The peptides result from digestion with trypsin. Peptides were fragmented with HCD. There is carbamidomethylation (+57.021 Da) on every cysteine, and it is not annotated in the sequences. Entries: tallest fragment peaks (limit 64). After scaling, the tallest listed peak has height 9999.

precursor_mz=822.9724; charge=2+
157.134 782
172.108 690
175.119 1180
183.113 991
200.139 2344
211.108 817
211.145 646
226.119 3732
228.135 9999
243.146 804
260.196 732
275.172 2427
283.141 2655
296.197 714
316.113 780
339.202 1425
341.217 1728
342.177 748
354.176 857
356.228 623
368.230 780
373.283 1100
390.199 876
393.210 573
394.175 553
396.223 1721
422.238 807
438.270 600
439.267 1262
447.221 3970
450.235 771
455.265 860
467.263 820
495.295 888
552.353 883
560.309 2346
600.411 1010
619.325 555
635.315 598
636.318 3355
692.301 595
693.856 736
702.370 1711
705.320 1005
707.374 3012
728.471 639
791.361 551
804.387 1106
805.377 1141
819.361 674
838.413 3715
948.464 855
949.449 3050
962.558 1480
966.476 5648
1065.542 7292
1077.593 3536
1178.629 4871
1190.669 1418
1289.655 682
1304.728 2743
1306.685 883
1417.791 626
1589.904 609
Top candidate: ININIDSFQNILIK
Certainty: firm, 99%
Precursor error: +3.4 ppm; Intensity explained: 28%; Neutral mass: 1643.930 Da; Order not fixed by the main ion series: I1-N2, N10-I11, I13-K14
Marked peaks: 200.139: a2; 211.108: b2-17; 228.135: b2; 260.196: y2; 341.217: b3; 342.177: int. NIN; 373.283: y3; 438.270: y7^2; 455.265: b4; 600.411: y5; 728.471: y6; 962.558: y8; 1077.593: y9; 1190.669: y10; 1304.728: y11; 1417.791: y12